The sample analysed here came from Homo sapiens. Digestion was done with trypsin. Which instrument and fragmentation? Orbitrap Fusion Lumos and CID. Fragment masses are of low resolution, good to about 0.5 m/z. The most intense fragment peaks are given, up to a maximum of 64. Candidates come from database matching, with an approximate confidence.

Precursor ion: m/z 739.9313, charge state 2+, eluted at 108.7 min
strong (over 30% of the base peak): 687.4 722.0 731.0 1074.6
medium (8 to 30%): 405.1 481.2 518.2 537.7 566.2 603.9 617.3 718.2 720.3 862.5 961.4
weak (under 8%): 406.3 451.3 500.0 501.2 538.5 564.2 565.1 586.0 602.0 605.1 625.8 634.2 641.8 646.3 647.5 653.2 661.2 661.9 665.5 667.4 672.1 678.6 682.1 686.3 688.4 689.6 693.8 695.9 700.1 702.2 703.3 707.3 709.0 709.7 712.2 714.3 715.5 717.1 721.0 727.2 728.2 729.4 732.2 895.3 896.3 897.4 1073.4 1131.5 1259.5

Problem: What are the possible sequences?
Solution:
- [TMTpro]-TPVLFVIGQNS, probability 0.99

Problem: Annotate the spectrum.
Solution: 405.1 is y4, 518.2 is y5 +I, 617.3 is y6 +V, 1073.4 is y10, 862.5 is b5, 961.4 is b6 +V, 1074.6 is b7 +I, 1131.5 is b8 +G, 501.2 is y5-17, 687.4 is a4, 731.0 is parent-18^2

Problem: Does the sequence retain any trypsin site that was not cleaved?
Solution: Zero missed sites.

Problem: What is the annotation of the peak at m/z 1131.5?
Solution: m/z 1131.5 is labelled b8, which refers to the first 8 residues (TPVLFVIG), charge 1+.

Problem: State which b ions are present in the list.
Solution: b5, b6, b7 and b8.

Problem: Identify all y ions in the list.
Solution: y4, y5, y6 and y10.